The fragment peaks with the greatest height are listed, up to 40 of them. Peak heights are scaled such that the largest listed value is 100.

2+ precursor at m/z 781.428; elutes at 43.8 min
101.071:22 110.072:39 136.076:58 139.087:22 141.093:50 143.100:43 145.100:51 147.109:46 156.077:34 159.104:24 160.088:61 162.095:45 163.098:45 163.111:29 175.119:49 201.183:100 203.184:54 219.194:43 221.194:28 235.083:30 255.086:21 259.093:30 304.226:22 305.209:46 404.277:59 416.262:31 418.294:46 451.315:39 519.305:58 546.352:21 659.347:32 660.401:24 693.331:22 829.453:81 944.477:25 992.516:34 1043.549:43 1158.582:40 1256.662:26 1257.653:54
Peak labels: y1 +R (175.119); y4 +ALG (416.262); y7 +GGE (659.347); y9 +AV (829.453); y10 +D (944.477); y11 +V (1043.549); y12 +N[Deamidated] (1158.582); b1 +[iTRAQ8plex]-V (404.277); b2 +N[Deamidated] (519.305)
Putative peptide: [iTRAQ8plex]-VN[Deamidated]VDAVGGEALGR
Estimated probability: 0.99
Other candidates: none
PTMs: an iTRAQ 8-plex tag on the N-terminus and deamidation on N2; Molecular formula: C59[13C]7H112N19[15N]O23; Monoisotopic mass: 1560.8414 Da; Backbone bonds with an ion: 7 of 12; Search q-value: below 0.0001; Protein: Hemoglobin subunit delta (HBD, P02042); Residues: 19-31; Protein's organism: Homo sapiens; Neutral mass: 1560.841 Da

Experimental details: Origin (species): Homo sapiens. Recorded for this sample: material: uterosacral ligament connective tissue. The peptides come from proteins digested with trypsin. The peptides were measured on Q Exactive.